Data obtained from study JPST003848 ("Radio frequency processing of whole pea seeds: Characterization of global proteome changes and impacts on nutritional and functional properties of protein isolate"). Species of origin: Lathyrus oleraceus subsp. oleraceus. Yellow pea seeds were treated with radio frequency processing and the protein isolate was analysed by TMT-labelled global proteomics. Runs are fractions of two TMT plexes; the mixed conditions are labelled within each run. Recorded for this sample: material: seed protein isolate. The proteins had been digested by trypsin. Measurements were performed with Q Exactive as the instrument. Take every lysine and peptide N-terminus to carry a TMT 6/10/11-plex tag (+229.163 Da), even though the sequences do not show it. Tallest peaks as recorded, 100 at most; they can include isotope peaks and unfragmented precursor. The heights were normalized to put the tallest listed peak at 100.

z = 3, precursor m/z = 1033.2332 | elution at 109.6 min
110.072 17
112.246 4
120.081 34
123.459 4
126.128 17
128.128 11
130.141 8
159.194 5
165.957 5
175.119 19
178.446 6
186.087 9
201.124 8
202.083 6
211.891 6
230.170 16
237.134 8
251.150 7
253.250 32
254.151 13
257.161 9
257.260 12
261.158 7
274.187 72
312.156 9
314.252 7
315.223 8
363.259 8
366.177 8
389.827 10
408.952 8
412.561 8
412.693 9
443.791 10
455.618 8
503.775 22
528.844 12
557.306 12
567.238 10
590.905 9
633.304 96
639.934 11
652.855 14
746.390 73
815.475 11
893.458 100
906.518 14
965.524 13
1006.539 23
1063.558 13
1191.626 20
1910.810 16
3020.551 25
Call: SSNDIFLGQLASLVSTTVEHVIAPDVR
Confidence: probable
PTMs: only the fixed ones | Molecular formula: C134[13C]4H226N35[15N]O44 | Theoretical neutral mass: 3096.6658 Da | Explained intensity: 66% | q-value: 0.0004 | Source protein: DUF7906 domain-containing protein (KIW84_040843, A0A9D5AQQ6) | Protein positions: 306-332 | Species: Pisum sativum | Precursor neutral mass: 3096.678 Da | Residues the ladder does not order: S1-D4, L10-E19, H20-I22, A23-D25
Peak annotations:
* 110.072 = Imm-H
* 120.081 = Imm-F
* 126.128 = reporter ion
* 128.128 = reporter ion
* 130.141 = reporter ion
* 175.119 = y1
* 186.087 = int GQ
* 201.124 = int SL
* 202.083 = int SN
* 230.170 = tag ion
* 237.134 = int HV
* 257.161 = y2-NH3
* 261.158 = int IF
* 274.187 = y2
* 312.156 = int PDV
* 366.177 = int VEH
* 557.306 = y5
* 633.304 = b4
* 746.390 = b5
* 893.458 = b6
* 906.518 = y8
* 1006.539 = b7
* 1063.558 = b8
* 1191.626 = b9